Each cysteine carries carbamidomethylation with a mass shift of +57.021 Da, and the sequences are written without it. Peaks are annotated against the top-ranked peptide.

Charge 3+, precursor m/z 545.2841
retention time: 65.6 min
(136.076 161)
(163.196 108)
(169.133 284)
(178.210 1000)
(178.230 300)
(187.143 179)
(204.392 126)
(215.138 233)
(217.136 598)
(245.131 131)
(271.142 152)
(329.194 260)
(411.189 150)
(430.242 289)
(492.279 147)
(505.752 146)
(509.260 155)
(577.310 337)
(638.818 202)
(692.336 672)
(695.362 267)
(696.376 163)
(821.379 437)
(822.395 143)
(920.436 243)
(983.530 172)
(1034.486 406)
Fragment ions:
692.336 y6
217.136 a2
821.379 y7
1034.486 y9
577.310 y5
430.242 y4
695.362 y11++
329.194 y3
920.436 y8
638.818 y10++
696.376 b5-H2O
411.189 y7++
245.131 b2
Sequence: IMLK(gg)NVEDFTGPR
P(correct): 0.99
PTMs: a diglycine remnant of ubiquitin on K4 | Theoretical neutral mass: 1632.8294 Da | Share of listed intensity explained: 56% | Bond coverage: 9 of 12 | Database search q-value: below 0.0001 | Protein: Signal peptidase complex subunit 3 (SPCS3, P61009) | Protein positions: 46-58 | Species: Homo sapiens | Order not fixed by the main ion series: I1-M2, G11-R13

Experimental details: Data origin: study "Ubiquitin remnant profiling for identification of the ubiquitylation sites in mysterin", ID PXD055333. Organism(s): Homo sapiens. The sample: strain: HEK293T; material: cells; genotype: mysterin RING finger mutant (H4014N) overexpression; extract: K-ε-GG ubiquitin remnant peptide enrichment. Proteolysis: trypsin. Run on Orbitrap Fusion Lumos, fragmented with HCD.